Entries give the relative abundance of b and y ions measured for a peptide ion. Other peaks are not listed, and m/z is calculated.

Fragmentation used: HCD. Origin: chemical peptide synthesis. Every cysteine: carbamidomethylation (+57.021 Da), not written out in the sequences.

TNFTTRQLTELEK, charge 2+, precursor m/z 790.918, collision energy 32
'147.113': 96 <y1>
'216.098': 54 <b2>
'276.155': 43 <y2>
'389.239': 21 <y3>
'464.214': 17 <b4>
'518.282': 18 <y4>
'619.330': 20 <y5>
'962.505': 16 <b8>
'1063.553': 22 <b9>
'1192.596': 100 <b10>
'1305.680': 43 <b11>
'1434.722': 49 <b12>

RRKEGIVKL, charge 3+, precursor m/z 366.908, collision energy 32
'132.102': 58 <y1>
'157.108': 5 <b2++>
'221.156': 9 <b3++>
'260.197': 12 <y2>
'285.677': 11 <b4++>
'313.210': 7 <b2>
'314.188': 48 <b5++>
'370.730': 98 <b6++>
'420.264': 100 <b7++>
'484.312': 81 <b8++>
'627.369': 15 <b5>
'740.453': 23 <b6>
'839.521': 7 <b7>

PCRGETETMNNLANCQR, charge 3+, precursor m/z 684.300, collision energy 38
'175.119': 22 <y1>
'300.632': 6 <b5++>
'303.178': 10 <y2>
'414.192': 5 <b3>
'415.677': 9 <b7++>
'463.208': 15 <y3>
'466.201': 29 <b8++>
'577.251': 40 <y4>
'588.742': 9 <b10++>
'600.256': 17 <b5>
'648.288': 100 <y5>
'701.304': 8 <b6>
'761.372': 24 <y6>
'830.346': 30 <b7>
'875.415': 20 <y7>
'931.394': 22 <b8>
'989.458': 24 <y8>
'1062.434': 11 <b9>
'1176.477': 7 <b10>
'1290.520': 8 <b11>

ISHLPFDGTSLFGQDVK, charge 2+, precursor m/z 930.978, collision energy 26
'147.113': 3 <y1>
'246.181': 11 <y2>
'338.182': 66 <b3>
'451.266': 71 <b4>
'546.288': 3 <y5>
'693.357': 3 <y6>
'695.388': 3 <b6>
'705.849': 3 <y13++>
'762.391': 9 <y14++>
'808.391': 3 <b15++>
'810.414': 10 <b7>
'830.920': 24 <y15++>
'867.436': 2 <b8>
'874.436': 4 <y16++>
'1051.542': 17 <y10>
'1166.569': 11 <y11>
'1168.600': 3 <b11>
'1313.637': 2 <y12>
'1315.668': 2 <b12>
'1410.690': 100 <y13>
'1523.774': 6 <y14>

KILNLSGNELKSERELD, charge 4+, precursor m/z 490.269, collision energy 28
'134.045': 13 <y1>
'235.160': 1 <b4++>
'242.186': 4 <b2>
'247.129': 3 <y2>
'335.218': 3 <b6++>
'355.270': 5 <b3>
'438.725': 2 <y7++>
'459.560': 7 <y12+++>
'469.313': 26 <b4>
'495.267': 8 <y8++>
'497.255': 2 <y13+++>
'559.788': 5 <y9++>
'582.397': 23 <b5>
'616.810': 16 <y10++>
'645.320': 100 <y11++>
'688.836': 95 <y12++>
'745.378': 4 <y13++>
'748.347': 13 <y6>
'876.442': 6 <y7>
'989.526': 3 <y8>

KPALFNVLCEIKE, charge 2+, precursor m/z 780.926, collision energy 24
'148.060': 41 <y1>
'226.155': 12 <b2>
'276.155': 100 <y2>
'389.239': 41 <y3>
'410.276': 16 <b4>
'557.345': 17 <b5>
'586.810': 27 <b10++>
'643.352': 30 <b11++>
'716.879': 57 <y12++>
'770.456': 17 <b7>
'1151.577': 19 <y9>
'1172.613': 74 <b10>
'1264.661': 25 <y10>
'1285.697': 100 <b11>
'1432.750': 16 <y12>

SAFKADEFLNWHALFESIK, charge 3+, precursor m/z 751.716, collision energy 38
'147.113': 100 <y1>
'159.076': 40 <b2>
'260.197': 28 <y2>
'306.145': 15 <b3>
'347.229': 51 <y3>
'434.240': 6 <b4>
'472.764': 20 <y8++>
'476.271': 20 <y4>
'505.277': 26 <b5>
'565.803': 2 <y9++>
'620.304': 18 <b6>
'622.825': 3 <y10++>
'623.340': 52 <y5>
'655.314': 9 <b11++>
'679.367': 2 <y11++>
'723.844': 13 <b12++>
'736.424': 45 <y6>
'749.346': 23 <b7>
'752.901': 5 <y12++>
'759.362': 15 <b13++>
'807.461': 76 <y7>
'815.904': 7 <b14++>
'817.422': 5 <y13++>
'896.415': 19 <b8>
'910.454': 7 <y15++>
'944.520': 57 <y8>
'1009.499': 9 <b9>
'1123.542': 12 <b10>
'1130.599': 13 <y9>
'1244.642': 14 <y10>
'1309.621': 6 <b11>
'1357.726': 3 <y11>

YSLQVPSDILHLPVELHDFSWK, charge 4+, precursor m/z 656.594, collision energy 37
'147.113': 20 <y1>
'251.103': 56 <b2>
'333.192': 23 <y2>
'364.187': 4 <b3>
'410.193': 18 <y6++>
'420.224': 16 <y3>
'466.735': 10 <y7++>
'492.245': 15 <b4>
'503.261': 4 <y12+++>
'531.256': 3 <y8++>
'567.293': 36 <y4>
'580.790': 3 <y9++>
'591.314': 5 <b5>
'629.317': 42 <y10++>
'646.004': 4 <y16+++>
'678.355': 31 <y17+++>
'682.320': 32 <y5>
'685.859': 12 <y11++>
'686.362': 10 <b18+++>
'754.388': 12 <y12++>
'810.930': 5 <y13++>
'819.378': 37 <y6>
'867.472': 3 <y14++>
'932.462': 18 <y7>
'968.502': 9 <y16++>
'1017.028': 23 <y17++>
'1061.505': 18 <y8>
'1066.562': 3 <y18++>
'1160.573': 7 <y9>
'1257.626': 100 <y10>
'1370.710': 20 <y11>
'1507.769': 14 <y12>

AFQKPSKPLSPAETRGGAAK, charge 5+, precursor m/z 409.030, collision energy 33
'147.113': 64 <y1>
'218.150': 15 <y2>
'219.113': 22 <b2>
'319.842': 31 <y10+++>
'330.693': 40 <y7++>
'395.214': 28 <y8++>
'418.898': 14 <y13+++>
'430.733': 57 <y9++>
'479.259': 100 <y10++>
'522.775': 46 <y11++>
'579.317': 14 <y12++>
'608.343': 20 <y18+++>
'627.844': 41 <y13++>
'660.379': 16 <y7>
'789.421': 20 <y8>
'860.458': 26 <y9>
'957.511': 31 <y10>